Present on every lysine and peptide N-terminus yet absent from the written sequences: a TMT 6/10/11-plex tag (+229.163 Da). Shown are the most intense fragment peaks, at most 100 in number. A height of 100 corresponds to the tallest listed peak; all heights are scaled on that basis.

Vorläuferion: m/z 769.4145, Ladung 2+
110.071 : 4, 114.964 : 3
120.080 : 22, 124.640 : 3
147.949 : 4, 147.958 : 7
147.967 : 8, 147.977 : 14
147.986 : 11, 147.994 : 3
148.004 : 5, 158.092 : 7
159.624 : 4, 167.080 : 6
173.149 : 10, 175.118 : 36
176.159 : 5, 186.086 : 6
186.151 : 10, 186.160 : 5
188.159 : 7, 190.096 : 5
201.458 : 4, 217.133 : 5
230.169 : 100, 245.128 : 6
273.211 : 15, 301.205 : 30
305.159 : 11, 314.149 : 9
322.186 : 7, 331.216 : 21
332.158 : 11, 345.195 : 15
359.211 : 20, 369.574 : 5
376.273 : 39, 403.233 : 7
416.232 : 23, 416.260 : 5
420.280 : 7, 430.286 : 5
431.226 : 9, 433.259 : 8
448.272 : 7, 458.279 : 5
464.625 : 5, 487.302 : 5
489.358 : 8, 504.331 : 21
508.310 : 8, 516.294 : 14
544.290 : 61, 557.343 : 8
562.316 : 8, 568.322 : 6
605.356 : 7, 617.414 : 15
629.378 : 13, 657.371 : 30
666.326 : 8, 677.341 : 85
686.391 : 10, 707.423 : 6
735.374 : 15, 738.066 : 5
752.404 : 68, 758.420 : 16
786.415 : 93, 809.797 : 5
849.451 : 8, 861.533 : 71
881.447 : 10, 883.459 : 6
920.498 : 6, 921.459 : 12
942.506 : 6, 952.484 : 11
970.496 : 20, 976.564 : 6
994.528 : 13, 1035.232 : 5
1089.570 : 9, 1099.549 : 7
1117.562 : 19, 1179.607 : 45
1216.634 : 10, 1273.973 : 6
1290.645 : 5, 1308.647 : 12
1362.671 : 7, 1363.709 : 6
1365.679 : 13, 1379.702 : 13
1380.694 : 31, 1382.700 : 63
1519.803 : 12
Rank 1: EGQLEPSFVFR (almost certain, 99%)
Mods: only the fixed ones; Calculated monoisotopic mass: 1536.8139 Da; Error: +0.3 ppm; Share of listed intensity explained: 50%; Bonds covered: 10 of 10; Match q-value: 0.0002; Residues the ladder does not order: none
Peak identities: 120.080 F immonium; 158.092 y1-NH3; 175.118 y1; 230.169 tag ion; 305.159 y2-NH3; 314.149 int PSF-H2O; 322.186 y2; 331.216 a1; 332.158 int PSF; 359.211 b1; 416.232 b2; 431.226 int PSFV; 516.294 a3; 544.290 b3; 568.322 y4; 629.378 a4; 657.371 b4; 735.374 y6-NH3; 752.404 y6; 758.420 a5; 786.415 b5; 881.447 y7; 883.459 b6; 942.506 a7; 952.484 b7-H2O; 970.496 b7; 994.528 y8; 1089.570 a8; 1099.549 b8-H2O; 1117.562 b8; 1179.607 y10; 1216.634 b9; 1363.709 b10

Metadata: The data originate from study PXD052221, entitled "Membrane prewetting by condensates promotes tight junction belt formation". Sample origin: Canis lupus familiaris. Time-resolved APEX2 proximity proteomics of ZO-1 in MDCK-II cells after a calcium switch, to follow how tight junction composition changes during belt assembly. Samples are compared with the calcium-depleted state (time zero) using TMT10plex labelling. Proteins were digested with trypsin. MS instrument: Orbitrap Fusion Lumos.